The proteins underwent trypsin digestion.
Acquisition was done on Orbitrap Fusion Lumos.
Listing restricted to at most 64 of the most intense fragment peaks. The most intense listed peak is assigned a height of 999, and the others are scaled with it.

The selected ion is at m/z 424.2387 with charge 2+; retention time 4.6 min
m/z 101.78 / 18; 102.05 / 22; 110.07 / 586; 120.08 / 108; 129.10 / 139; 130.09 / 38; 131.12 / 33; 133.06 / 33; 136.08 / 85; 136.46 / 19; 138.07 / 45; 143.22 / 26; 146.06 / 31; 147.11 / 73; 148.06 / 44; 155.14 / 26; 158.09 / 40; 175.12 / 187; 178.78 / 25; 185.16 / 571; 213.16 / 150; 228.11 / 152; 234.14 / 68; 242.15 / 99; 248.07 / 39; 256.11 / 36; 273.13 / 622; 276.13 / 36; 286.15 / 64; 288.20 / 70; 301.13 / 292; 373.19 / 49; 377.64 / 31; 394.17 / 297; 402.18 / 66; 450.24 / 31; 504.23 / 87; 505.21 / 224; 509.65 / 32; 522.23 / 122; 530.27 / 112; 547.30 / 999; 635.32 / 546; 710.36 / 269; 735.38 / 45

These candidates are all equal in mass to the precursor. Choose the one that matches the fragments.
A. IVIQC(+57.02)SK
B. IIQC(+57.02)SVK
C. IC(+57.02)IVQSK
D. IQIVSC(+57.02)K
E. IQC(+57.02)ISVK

Pick A, IVIQC(+57.02)SK. b and y ions matched: 6 for A, 1 for B, 2 for C, 3 for D and 3 for E.

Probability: 98%
Explained peaks: 129.10 -> y1-H2O | 130.09 -> y1-NH3 | 147.11 -> y1 | 185.16 -> a2 | 213.16 -> b2 | 234.14 -> y2 | 394.17 -> y3 | 402.18 -> IQC(+57.02) internal | 504.23 -> y4-H2O | 505.21 -> y4-NH3 | 522.23 -> y4 | 635.32 -> y5